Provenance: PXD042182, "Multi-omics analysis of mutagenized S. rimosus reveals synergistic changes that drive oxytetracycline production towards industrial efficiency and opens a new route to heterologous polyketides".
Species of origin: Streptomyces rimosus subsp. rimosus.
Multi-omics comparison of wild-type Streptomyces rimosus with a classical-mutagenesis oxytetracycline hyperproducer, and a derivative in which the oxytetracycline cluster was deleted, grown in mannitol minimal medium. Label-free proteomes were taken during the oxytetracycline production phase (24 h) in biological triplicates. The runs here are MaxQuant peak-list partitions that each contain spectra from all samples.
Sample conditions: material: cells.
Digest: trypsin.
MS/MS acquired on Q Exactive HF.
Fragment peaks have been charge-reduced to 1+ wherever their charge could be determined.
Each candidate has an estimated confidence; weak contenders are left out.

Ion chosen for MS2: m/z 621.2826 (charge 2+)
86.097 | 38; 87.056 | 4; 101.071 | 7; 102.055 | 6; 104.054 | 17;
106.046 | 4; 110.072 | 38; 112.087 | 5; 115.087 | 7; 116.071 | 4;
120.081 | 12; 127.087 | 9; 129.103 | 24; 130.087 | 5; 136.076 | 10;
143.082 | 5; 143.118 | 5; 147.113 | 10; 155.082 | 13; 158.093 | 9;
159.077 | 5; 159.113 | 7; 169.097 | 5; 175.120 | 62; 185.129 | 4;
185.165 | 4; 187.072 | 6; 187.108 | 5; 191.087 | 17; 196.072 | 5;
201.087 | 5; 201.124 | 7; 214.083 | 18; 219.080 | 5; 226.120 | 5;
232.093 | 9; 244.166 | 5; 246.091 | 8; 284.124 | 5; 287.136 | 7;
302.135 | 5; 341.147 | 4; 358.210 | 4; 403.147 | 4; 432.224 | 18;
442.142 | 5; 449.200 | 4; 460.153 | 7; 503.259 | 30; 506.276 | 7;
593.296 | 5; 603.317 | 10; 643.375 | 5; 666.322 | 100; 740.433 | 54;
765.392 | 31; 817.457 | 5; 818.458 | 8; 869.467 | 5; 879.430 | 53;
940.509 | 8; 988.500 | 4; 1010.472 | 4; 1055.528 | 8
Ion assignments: {"175.120": "y1+", "432.224": "y4+", "503.259": "y5+", "666.322": "y6+", "765.392": "y7+", "879.430": "y8+", "1010.472": "y9+", "232.093": "b3+", "158.093": "y1-NH3+", "287.136": "y2-NH3+", "214.083": "b3-H2O+", "460.153": "b5-NH3+", "191.087": "int. SM-CO", "201.087": "int. AE", "219.080": "int. SM", "246.091": "int. MN", "87.056": "N immonium", "102.055": "E immonium", "104.054": "M immonium", "112.087": "R-NH3 immonium", "136.076": "Y immonium"}
Candidate: GSSMNVYAGAER
Confidence: secure, 99%
Modified residues: none
Chemical formula: C50H80N16O19S
Calculated monoisotopic mass: 1240.5506 Da
Matched intensity: 52%
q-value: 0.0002
From protein: Sulfur carrier protein FdhD (fdhD, A0ABY3YVK6)
Location: 263-274
Residues whose order the peaks leave open: G1-S3, G9-E11